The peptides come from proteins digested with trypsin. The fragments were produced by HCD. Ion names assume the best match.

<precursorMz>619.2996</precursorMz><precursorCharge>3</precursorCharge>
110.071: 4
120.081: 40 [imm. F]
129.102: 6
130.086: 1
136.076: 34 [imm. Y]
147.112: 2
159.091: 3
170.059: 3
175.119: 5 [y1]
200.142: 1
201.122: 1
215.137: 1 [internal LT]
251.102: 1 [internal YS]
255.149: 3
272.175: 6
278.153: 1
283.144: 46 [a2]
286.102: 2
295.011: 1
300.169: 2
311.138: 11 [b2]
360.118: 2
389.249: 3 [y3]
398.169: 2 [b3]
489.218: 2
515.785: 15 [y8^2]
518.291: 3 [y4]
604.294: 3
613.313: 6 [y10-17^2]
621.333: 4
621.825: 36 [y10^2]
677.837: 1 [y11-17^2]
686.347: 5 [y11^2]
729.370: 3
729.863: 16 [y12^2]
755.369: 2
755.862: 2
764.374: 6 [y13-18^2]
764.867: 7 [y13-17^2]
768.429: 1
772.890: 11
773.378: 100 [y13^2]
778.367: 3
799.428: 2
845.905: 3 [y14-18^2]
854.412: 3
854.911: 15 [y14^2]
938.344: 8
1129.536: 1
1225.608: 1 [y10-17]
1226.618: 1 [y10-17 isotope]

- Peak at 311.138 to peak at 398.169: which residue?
  The gap comes to 87.031. The residue that fits is serine (S), residue mass 87.032.

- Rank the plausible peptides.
  FYSSEPN[Deamidated]NLREELTR, firm, 98%

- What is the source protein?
  Band 4.1-like protein 5 (EPB41L5, Q9HCM4), residues 122 to 136.